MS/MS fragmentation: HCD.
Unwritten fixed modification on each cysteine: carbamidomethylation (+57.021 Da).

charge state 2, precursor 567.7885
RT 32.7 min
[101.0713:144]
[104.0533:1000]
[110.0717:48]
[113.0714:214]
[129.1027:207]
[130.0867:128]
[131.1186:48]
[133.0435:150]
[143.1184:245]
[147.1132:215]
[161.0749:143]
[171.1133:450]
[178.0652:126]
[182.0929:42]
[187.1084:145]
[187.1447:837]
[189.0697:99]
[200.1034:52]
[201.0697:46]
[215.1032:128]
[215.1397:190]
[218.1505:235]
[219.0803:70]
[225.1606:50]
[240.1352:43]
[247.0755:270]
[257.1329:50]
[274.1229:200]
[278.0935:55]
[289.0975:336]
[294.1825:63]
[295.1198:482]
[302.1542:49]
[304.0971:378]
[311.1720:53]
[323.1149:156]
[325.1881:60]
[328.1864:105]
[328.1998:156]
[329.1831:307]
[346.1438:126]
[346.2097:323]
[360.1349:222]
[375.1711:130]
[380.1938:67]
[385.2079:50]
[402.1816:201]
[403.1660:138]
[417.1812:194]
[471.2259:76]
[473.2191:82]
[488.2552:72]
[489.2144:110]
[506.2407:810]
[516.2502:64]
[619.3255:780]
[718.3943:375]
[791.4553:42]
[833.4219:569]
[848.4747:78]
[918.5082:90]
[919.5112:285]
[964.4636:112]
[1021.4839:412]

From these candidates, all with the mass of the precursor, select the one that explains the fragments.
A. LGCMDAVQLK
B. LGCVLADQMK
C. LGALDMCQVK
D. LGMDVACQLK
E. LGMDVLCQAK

E
Ion types: b and y; matched: 4 for A, 4 for B, 4 for C, 10 for D and 13 for E.

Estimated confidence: 0.99
Fragment matches: {"104.0533": "immonium M", "506.2407": "y4", "619.3255": "y5", "833.4219": "y7", "171.1133": "b2", "1021.4839": "y9", "304.0971": "int(GMD)", "718.3943": "y6", "289.0975": "int(CQ)", "346.2097": "y3", "329.1831": "y3-NH3", "247.0755": "int(MD)", "143.1184": "a2", "218.1505": "y2", "360.1349": "int(CQA)", "147.1132": "y1", "129.1027": "y1-H2O", "402.1816": "int(LCQ)", "274.1229": "int(LC)", "417.1812": "b4", "328.1998": "y3-H2O", "133.0435": "immonium C(cam)", "187.1084": "int(DV-CO)", "101.0713": "immonium Q", "161.0749": "int(GM-CO)", "403.1660": "int(GMDV)", "215.1032": "int(DV)", "130.0867": "y1-NH3", "346.1438": "int(MDV)", "964.4636": "y8", "489.2144": "y4-NH3", "328.1864": "int(DVL)", "189.0697": "int(GM)", "473.2191": "int(LCQA)", "488.2552": "a5", "219.0803": "int(MD-CO)", "516.2502": "b5", "200.1034": "int(QA)", "302.1542": "b3"}